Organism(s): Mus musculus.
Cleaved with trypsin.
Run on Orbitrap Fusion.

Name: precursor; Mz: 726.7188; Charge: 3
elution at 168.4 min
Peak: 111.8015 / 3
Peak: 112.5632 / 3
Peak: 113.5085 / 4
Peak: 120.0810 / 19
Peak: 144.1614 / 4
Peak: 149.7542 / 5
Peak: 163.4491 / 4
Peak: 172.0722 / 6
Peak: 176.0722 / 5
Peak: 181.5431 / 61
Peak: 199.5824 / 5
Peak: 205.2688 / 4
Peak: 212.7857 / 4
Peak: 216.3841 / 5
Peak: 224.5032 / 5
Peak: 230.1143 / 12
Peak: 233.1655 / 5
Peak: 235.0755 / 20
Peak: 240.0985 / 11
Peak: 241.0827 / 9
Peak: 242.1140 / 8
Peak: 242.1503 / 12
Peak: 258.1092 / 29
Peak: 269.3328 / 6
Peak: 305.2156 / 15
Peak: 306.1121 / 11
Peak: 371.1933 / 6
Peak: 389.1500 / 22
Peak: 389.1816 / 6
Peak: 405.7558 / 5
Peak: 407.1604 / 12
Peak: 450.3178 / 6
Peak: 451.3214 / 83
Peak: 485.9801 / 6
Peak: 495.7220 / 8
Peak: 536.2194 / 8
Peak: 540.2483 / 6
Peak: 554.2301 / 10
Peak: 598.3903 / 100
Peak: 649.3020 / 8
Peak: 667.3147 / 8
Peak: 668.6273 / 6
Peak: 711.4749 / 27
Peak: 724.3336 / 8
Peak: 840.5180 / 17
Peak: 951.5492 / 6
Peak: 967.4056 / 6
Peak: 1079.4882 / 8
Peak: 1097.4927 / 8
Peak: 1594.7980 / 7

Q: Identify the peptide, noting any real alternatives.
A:
- M(ox)SATFIGNSTAIQELFK(tmtpro) (0.99)

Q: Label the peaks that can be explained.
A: y2 = 598.39; y1 = 451.32; QE internal = 258.11; y3 = 711.47; b4-H2O = 389.15; b2 = 235.08; F immonium = 120.08; y4 = 840.52; tag ion = 305.22; b4 = 407.16; QE-CO internal = 230.11; IQ internal = 242.15; b3 = 306.11; QE-H2O internal = 240.10; b5 = 554.23; b6 = 667.31; b6-H2O = 649.30; b5-H2O = 536.22; b11 = 1097.49; b11-H2O = 1079.49; b7 = 724.33; b3-CH4SO = 242.11; IQE internal = 371.19; y5-NH3 = 951.55; GN internal = 172.07